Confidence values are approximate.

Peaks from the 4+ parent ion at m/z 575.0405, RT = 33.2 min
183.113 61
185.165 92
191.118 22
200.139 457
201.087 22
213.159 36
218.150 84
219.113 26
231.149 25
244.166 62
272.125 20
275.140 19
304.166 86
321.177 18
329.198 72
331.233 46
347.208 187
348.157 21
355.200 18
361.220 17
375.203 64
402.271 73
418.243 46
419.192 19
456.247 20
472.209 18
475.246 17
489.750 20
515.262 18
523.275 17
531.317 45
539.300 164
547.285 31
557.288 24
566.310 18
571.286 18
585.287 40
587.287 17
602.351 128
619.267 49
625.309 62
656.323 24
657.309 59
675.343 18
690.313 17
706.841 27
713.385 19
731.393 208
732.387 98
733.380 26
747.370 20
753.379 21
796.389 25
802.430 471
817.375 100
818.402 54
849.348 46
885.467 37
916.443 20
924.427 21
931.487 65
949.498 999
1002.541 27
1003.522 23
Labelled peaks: y3 +VSR 361.22, y9++ 571.29, y11++ +GD 657.31, y12++ +V 706.84, b9 885.47, y11-CH4SO++ 625.31
Candidate sequences:
#1 LKEAVTGGEVGDVHM(+15.99)M(+15.99)HIVSR: uncertain, 60%
#2 another sequence or form: uncertain, 40%
Likely interfering peptide: AKFAEAEALAK, charge 2, m/z 574.82; its peaks: b2 200.14, y2 218.15, y3 331.23, b3 347.21, y4 402.27, b4 418.24, y5 531.32, b5 547.29, y6 602.35, y7 731.39, b7 747.37, y8 802.43, b8 818.40, b9 931.49, y9 949.50

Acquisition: The sample was obtained from Ectocarpus siliculosus. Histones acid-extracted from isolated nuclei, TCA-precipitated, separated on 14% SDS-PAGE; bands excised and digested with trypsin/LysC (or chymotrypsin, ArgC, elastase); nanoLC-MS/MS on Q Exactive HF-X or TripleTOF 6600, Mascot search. Recorded for this sample: strain: Ec32; material: histones from isolated nuclei; extract: acid-extracted histones, SDS-PAGE gel band, protease digest. The peptides result from digestion with trypsin. Setup: Q Exactive HF-X, HCD.